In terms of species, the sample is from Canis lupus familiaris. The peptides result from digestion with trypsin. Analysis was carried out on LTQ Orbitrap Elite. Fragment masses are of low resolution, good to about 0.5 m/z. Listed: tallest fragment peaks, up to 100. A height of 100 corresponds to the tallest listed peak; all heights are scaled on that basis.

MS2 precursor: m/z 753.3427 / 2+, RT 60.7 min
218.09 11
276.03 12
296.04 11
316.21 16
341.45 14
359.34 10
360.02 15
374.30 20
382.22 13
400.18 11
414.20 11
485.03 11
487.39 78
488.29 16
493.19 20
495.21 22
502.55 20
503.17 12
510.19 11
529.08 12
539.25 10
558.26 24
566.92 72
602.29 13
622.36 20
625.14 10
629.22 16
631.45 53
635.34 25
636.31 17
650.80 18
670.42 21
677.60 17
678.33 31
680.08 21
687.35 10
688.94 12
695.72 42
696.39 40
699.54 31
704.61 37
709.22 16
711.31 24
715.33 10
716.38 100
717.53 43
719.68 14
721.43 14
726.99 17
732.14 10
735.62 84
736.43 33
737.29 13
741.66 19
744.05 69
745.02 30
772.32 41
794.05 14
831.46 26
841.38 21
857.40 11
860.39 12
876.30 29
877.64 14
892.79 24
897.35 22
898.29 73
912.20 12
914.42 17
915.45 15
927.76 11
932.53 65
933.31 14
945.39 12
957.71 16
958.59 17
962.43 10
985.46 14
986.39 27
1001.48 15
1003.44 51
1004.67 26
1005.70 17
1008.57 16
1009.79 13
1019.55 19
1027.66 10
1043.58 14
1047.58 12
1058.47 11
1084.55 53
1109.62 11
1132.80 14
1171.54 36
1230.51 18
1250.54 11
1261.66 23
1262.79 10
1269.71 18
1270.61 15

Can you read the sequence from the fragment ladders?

Precursor record: m/z 753.3427 | charge 2+ | neutral mass 1504.671 Da.

Here is the y series, read from the C-terminus and starting from water plus a proton (19.018):
y2 218.09: +199.07 = a gap, perhaps A + K/Q
y3 374.30: +156.21 = R
y4 487.39: +113.09 = L/I
y5 602.29: +114.90 = D
y6 716.38: +114.09 = N
y7 831.46: +115.08 = D
y8 932.53: +101.07 = T
y9 1003.44: +70.91 = A
y11 1261.66: +258.22 = a gap consistent with E + E
From the final y ion to the full peptide (MH+): 244.02 = a gap, perhaps D + E, or F + P, or L/I + M, or M(+15.99) + P

Combined: <gap 244.02><gap 258.22>ATDNDLR<gap 199.07>. These steps give only the mass of each gap. Leu and Ile weigh the same, so both are written L.

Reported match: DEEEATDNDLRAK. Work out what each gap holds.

244.02: DE, 244.070 by calculation
258.22: EE, 258.085 by calculation
199.07: AK, 199.132 by calculation
Its calculated mass is 1504.664 Da, and the precursor gives 1504.671.

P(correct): 99%
Fragment assignments: y6 (716.38), y4 (487.39), y10++ (566.92), p-H2O++ (744.05), y8 (932.53), y11++ (631.45), y9 (1003.44), y6 iso1 (717.53), y12++ (695.72), b7-H2O (772.32), y7 (831.46), y11 (1261.66), y3 (374.30), y4 iso1 (488.29), y5 (602.29), b4 (503.17), y2 (218.09), y11 iso1 (1262.79)